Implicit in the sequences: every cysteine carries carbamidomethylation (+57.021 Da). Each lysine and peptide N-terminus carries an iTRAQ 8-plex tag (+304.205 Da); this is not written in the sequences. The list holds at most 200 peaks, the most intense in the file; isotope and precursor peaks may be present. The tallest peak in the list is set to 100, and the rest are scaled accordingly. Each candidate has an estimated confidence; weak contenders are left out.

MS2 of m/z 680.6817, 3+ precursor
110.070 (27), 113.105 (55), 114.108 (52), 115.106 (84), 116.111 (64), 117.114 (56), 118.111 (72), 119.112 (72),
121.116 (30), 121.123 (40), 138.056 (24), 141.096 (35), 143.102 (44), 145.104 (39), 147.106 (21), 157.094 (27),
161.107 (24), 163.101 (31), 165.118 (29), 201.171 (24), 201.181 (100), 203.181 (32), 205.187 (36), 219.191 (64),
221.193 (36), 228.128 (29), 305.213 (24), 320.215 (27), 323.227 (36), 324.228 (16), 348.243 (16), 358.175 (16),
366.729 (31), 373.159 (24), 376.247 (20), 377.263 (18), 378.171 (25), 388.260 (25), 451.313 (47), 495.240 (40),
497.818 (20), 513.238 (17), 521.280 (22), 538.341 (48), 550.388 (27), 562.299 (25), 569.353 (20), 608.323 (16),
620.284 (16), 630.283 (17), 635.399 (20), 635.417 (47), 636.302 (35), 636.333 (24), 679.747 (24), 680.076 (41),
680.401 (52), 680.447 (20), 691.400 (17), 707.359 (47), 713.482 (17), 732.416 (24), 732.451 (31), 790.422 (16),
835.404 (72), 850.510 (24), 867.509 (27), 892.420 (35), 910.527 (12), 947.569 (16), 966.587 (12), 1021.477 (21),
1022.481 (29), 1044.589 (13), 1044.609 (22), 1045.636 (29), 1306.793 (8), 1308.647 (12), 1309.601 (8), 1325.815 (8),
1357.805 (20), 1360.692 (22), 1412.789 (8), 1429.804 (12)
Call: TDDAQGEEASPPSK
Est. probability: 99%
Share of listed intensity explained: 37% | Bond coverage: 10 of 13 | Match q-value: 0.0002 | Precursor neutral mass: 2039.023 Da
Annotated peaks:
reporter ion: 113.105
reporter ion: 114.108
reporter ion: 115.106
reporter ion: 116.111
reporter ion: 117.114
reporter ion: 118.111
reporter ion: 119.112
reporter ion: 121.116
tag ion: 305.213
y4^2: 366.729
y1: 451.313
b2: 521.280
y2: 538.341
a3: 608.323
y3: 635.399
b3: 636.302
b4: 707.359
y4: 732.451
b5: 835.404
b6: 892.420
b7: 1021.477

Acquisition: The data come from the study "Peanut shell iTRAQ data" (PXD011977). The sample comes from Arachis hypogaea. Digestion protease: trypsin. The instrument was TripleTOF 5600.